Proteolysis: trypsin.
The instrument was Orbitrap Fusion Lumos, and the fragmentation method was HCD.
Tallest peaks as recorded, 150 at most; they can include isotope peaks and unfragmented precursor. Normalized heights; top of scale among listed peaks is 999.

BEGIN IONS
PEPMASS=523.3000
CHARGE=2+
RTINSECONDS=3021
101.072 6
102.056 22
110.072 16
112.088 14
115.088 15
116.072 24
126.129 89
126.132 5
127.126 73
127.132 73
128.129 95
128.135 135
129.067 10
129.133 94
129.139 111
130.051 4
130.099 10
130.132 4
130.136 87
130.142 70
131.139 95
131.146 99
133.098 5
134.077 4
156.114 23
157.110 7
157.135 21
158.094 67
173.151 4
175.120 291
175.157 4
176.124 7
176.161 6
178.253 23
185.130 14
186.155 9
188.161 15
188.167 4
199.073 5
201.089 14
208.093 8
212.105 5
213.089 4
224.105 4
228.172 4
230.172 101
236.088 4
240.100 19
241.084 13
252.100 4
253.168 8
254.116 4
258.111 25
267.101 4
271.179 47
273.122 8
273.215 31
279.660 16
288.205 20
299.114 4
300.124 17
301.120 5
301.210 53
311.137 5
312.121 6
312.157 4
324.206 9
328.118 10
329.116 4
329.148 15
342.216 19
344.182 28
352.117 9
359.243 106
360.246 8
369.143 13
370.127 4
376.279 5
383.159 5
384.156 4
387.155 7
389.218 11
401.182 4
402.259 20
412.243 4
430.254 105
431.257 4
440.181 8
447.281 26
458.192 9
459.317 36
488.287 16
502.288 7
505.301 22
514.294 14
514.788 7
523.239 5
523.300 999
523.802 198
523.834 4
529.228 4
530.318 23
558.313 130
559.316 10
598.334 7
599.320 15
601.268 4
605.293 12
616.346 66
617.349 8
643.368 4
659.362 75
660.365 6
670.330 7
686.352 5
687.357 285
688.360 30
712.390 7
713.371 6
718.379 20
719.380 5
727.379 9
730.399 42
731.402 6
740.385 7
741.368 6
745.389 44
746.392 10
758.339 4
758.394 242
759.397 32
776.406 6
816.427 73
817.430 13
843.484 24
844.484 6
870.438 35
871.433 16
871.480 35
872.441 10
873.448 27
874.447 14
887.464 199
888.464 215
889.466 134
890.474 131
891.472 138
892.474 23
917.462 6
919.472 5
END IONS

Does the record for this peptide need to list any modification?
Yes, as follows: a TMT 6/10/11-plex tag on the N-terminus.

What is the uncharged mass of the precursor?
Evaluating 2 × (m/z − 1.00728) gives 1044.585 Da.

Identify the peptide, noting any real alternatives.
(+229.16)-AEQEALR
Reliability: 0.99
Other possibilities: none

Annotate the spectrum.
523.30 is prec²⁺; 175.12 is y1; 687.36 is b4; 758.39 is b5; 523.80 is prec²⁺ isotope; 128.14 is reporter; 558.31 is b3; 129.14 is reporter; 359.24 is y3; 430.25 is b2; 230.17 is tag ion; 131.15 is reporter; 131.14 is reporter; 128.13 is reporter; 129.13 is reporter; 126.13 is reporter; 130.14 is reporter; 659.36 is a4; 127.13 is reporter; 127.13 is reporter; 130.14 is reporter; 158.09 is y1-NH3; 616.35 is y5; 301.21 is b1; 271.18 is y2-NH3; 745.39 is y6; 730.40 is a5; 871.48 is b6; 759.40 is b5 isotope; 273.22 is a1; 688.36 is b4 isotope; 258.11 is int EQ; 843.48 is a6; 530.32 is a3; 102.06 is imm. E; 157.14 is int AL-CO; 402.26 is a2; 288.21 is y2; 342.22 is y3-NH3; 240.10 is int EQ-H2O; 488.29 is y4; 329.15 is int QEA; 599.32 is y5-NH3; 514.29 is prec-H2O²⁺; 201.09 is int EA; 112.09 is imm. R-NH3; 185.13 is int AL; 369.14 is int EQE-H2O; 746.39 is y6 isotope; 559.32 is b3 isotope; 458.19 is int EQEA; 727.38 is y6-H2O; 360.25 is y3 isotope; 617.35 is y5 isotope; 514.79 is prec-NH3²⁺; 157.11 is y1-H2O; 670.33 is b4-NH3; 176.12 is y1 isotope; 740.39 is b5-H2O; 598.33 is y5-H2O; 387.16 is int EQE; 731.40 is a5 isotope; 660.37 is a4 isotope; 741.37 is b5-NH3; 844.48 is a6 isotope; 101.07 is imm. Q; 126.13 is reporter; 311.14 is int QEA-H2O; 412.24 is b2-H2O; 431.26 is b2 isotope; 130.13 is reporter

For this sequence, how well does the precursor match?
By calculation the m/z is 523.2956, which means an error of +8.4 ppm.